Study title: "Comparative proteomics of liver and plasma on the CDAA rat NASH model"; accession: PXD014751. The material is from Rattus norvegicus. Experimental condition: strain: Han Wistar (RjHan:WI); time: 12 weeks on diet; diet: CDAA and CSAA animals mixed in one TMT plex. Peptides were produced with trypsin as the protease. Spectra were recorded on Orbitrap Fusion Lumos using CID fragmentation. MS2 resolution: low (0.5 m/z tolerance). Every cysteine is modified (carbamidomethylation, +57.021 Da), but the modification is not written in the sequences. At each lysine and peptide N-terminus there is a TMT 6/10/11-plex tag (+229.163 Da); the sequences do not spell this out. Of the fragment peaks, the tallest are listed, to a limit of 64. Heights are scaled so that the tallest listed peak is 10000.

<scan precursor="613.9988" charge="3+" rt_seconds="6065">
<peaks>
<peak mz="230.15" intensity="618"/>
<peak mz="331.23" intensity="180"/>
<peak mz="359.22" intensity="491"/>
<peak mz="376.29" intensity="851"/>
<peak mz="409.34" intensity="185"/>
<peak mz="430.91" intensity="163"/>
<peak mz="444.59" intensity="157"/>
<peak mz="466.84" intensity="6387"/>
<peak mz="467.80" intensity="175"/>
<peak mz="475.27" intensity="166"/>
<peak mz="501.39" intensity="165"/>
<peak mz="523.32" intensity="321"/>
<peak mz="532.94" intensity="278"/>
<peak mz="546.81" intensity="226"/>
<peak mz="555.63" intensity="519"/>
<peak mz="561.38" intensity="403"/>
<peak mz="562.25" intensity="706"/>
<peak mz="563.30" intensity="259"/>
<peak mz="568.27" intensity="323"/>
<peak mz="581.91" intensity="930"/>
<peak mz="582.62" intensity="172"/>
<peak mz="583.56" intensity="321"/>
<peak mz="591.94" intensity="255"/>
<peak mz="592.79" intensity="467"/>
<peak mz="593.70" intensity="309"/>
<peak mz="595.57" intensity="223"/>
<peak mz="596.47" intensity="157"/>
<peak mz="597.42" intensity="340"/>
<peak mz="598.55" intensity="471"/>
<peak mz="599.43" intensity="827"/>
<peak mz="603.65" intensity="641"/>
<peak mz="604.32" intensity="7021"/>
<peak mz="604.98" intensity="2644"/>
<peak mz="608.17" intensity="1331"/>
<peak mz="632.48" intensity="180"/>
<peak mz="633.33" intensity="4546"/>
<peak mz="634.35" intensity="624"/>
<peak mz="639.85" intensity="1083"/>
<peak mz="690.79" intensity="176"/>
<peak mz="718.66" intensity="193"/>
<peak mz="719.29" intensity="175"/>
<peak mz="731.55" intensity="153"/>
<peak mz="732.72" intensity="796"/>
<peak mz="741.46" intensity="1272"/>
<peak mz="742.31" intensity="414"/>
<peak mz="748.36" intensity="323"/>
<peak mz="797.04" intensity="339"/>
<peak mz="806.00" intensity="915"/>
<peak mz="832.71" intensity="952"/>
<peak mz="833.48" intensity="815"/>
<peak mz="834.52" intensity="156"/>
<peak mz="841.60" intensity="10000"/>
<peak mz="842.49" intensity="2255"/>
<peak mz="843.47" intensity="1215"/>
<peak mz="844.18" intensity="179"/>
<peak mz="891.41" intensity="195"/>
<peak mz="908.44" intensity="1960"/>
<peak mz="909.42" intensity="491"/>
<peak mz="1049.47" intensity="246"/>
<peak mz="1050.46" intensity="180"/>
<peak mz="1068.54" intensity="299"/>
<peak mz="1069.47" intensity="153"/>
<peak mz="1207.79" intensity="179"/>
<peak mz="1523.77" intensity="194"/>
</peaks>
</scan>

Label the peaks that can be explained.
376.29: y1 +K | 562.25: y2 +W | 633.33: y3 +A | 748.36: y4 +D | 908.44: y5 +C | 741.46: y8(2+) +TKD | 359.22: b1 +E | 466.84: b4(2+) +TKD | 546.81: b5(2+) +C | 604.32: b6(2+) +D | 639.85: b7(2+) +A | 608.17: p-18(3+) | 563.30: y2 M+1 | 634.35: y3 M+1 | 909.42: y5 M+1

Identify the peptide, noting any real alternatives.
ETKDCDAWK, 99%

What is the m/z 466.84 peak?
The signal at m/z 466.84 is annotated b4(2+): the first 4 residues (ETKD), charge 2+.

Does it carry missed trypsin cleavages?
Yes, 1; the enzyme did not cut after K3.

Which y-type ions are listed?
y1, y2, y3, y4, y5 and y8.

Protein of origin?
Ornithine aminotransferase, mitochondrial (Oat, P04182), residues 384 to 392.